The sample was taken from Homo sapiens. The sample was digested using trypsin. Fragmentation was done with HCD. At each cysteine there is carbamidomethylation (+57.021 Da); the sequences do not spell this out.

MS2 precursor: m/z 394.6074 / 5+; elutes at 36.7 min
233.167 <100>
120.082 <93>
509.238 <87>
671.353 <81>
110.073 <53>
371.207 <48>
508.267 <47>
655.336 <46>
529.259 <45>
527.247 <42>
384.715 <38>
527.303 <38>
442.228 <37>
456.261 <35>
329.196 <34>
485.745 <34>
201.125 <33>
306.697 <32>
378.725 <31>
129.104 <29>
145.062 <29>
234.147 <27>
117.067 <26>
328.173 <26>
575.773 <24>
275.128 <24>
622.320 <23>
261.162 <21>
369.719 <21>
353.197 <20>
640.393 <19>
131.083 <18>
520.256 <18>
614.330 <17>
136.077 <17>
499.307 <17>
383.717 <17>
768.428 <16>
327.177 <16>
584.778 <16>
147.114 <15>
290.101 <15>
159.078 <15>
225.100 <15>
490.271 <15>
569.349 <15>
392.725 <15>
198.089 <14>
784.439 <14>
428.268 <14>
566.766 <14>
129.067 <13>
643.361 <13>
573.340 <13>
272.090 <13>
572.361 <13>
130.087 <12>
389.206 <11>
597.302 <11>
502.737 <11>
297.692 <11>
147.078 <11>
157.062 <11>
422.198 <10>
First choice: GSALRGELQSSDLFHHSK
Match confidence: confident, 99%
PTMs: none | Chemical formula: C84H133N27O28 | Calculated mass: 1967.9813 Da | Matched intensity: 66% | Protein match: Procollagen-lysine,2-oxoglutarate 5-dioxygenase 1 (PLOD1, Q02809) | Location: 459-476 | Protein's organism: Homo sapiens | Residues whose order the peaks leave open: G1-S2, A3-E7
Assignments: {"y1": 147.114, "y2": 234.147, "y3": 371.207, "y4": 508.267, "y5": 655.336, "y5^2+": 328.173, "y6": 768.428, "y6^2+": 384.715, "y7^2+": 442.228, "y8^2+": 485.745, "y9^2+": 529.259, "b2": 145.062, "b7": 671.353, "b8": 784.439, "b8^2+": 392.725, "y1-18": 129.104, "y1-17": 130.087, "y3-18": 353.197, "y9-18^2+": 520.256, "y10-17^2+": 584.778, "b3-18": 198.089, "b7-18^2+": 327.177, "b8-18^2+": 383.717, "a2": 117.067, "a7": 643.361, "internal SA-28": 131.083, "internal SA": 159.078, "internal HS": 225.100, "internal LF-28": 233.167, "internal LF": 261.162, "internal SSD-18": 272.090, "internal HH": 275.128, "internal SSD": 290.101, "internal FHH": 422.198, "internal SALR": 428.268, "internal LRGE": 456.261, "immonium H": 110.073, "immonium F": 120.082}